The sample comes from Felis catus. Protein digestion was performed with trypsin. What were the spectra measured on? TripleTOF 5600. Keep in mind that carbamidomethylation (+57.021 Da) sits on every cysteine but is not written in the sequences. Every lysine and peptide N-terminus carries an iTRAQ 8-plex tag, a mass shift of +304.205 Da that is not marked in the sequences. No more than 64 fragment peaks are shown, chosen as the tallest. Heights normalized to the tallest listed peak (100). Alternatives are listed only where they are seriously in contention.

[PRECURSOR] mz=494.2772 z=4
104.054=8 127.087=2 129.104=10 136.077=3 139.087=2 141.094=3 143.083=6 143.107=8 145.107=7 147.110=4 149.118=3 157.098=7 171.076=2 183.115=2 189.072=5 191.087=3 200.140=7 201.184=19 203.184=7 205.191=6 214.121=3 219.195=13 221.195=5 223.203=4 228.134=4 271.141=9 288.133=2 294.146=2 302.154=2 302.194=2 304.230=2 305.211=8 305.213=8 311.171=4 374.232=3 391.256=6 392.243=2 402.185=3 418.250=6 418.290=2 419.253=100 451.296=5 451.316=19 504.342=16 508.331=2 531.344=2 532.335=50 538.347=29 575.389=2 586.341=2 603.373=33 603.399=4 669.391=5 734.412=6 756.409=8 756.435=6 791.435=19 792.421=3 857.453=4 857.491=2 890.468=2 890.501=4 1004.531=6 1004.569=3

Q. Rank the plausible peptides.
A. NLAMGVNLTSMSK [near certain]

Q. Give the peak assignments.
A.
imm. M 104.05
internal GV 157.10
internal NL-CO 200.14
internal NL 228.13
internal GVN 271.14
whole tag 305.21
a1 391.26
b1 419.25
y1 451.32
a2 504.34
b2 532.34
y2 538.35
b3-NH3 586.34
b3 603.37
y3 669.39
b4 734.41
b5 791.44
b6 890.50